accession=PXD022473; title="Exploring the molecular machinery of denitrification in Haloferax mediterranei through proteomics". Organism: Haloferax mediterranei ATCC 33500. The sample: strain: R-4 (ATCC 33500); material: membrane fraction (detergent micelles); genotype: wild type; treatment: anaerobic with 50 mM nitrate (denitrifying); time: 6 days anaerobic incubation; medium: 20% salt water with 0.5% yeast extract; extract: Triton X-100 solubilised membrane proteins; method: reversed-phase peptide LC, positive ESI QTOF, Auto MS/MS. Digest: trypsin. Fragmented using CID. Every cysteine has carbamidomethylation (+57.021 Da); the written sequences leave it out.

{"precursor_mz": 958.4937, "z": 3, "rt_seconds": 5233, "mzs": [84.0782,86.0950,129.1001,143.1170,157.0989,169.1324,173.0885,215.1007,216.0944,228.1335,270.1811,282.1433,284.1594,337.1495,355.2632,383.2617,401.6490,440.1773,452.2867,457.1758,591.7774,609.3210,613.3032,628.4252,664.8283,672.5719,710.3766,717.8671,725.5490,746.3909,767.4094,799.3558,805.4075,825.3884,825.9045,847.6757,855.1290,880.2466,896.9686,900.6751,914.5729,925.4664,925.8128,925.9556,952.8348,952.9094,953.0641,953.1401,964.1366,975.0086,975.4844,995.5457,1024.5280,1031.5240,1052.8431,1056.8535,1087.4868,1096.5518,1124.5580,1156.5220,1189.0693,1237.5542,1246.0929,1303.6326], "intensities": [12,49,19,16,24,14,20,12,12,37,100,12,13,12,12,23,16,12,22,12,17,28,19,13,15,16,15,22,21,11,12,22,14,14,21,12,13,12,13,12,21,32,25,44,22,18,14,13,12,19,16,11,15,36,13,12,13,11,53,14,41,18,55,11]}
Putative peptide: VGLLNEGELVTVGRPDQLVSEYGGESR
How sure: probable, 90%
Mods: none | Chemical formula: C123H201N35O44 | Calculated mass: 2872.4567 Da | Precursor mass error: +0.9 ppm | Matched intensity: 44% | Cleavages seen: 10 of 26 | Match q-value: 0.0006 | Source protein: ABC transporter ATP-binding protein (abcA, I3R3B0) | Location: 197-223 | Taxon: Haloferax mediterranei
What each peak is: 825.3884: y15++, 925.4664: y17++, 975.0086: y18++, 1031.5240: y19++, 1124.5580: y21++, 1189.0693: y22++, 1246.0929: y23++, 157.0989: b2, 270.1811: b3, 383.2617: b4, 995.5457: b19++, 216.0944: y4-NH3++, 609.3210: b6-NH3, 129.1001: a2, 952.8348: prec-NH3+++, 228.1335: int(LN), 86.0950: Imm-L/I